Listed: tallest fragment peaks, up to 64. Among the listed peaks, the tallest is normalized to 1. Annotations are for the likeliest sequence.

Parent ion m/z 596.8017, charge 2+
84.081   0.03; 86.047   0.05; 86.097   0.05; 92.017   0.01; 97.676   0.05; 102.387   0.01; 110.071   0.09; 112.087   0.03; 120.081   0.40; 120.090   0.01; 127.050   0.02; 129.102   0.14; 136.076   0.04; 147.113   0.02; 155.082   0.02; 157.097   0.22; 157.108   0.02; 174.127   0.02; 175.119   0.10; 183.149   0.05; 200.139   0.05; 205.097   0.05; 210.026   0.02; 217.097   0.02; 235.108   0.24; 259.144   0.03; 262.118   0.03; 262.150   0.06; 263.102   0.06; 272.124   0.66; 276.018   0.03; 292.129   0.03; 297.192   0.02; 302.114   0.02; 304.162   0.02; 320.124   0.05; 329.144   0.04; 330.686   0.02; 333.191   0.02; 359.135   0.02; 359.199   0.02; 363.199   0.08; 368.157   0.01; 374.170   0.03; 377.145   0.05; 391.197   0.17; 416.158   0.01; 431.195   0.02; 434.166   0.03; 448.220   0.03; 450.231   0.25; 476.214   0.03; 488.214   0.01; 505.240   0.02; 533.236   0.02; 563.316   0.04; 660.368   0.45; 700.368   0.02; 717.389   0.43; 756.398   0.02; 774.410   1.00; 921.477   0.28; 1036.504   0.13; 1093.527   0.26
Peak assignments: 86.097 (Imm-L/I); 112.087 (Imm-R-NH3); 120.081 (Imm-F); 129.102 (a2); 155.082 (GP internal); 157.097 (b2); 157.108 (y1-H2O); 175.119 (y1); 205.097 (FG internal); 235.108 (DF-CO internal); 262.118 (FGG internal); 262.150 (y2); 263.102 (DF internal); 272.124 (b3); 320.124 (GDF internal); 330.686 (y6++); 359.199 (y7++); 363.199 (y3); 377.145 (GDFG internal); 448.220 (a5); 450.231 (y4); 476.214 (b5); 505.240 (a6); 533.236 (b6); 563.316 (y5); 660.368 (y6); 700.368 (y7-NH3); 717.389 (y7); 756.398 (y8-H2O); 774.410 (y8); 921.477 (y9); 1036.504 (y10); 1093.527 (y11)
Peptide: VGDFGGPISTSR
Posterior probability: 99%
Monoisotopic mass: 1191.5884 Da
Mass error: +0.4 ppm
Bond coverage: 11 of 11
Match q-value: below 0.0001
Protein's organism: Leishmania tarentolae
Observed mass: 1191.589 Da

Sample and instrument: The study's record names Leishmania tarentolae and Trypanosoma cruzi cruzi. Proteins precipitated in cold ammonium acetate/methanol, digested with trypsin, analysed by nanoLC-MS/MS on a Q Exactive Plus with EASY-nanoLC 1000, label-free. Proteins were cut into peptides with trypsin. Spectra were acquired by HCD fragmentation.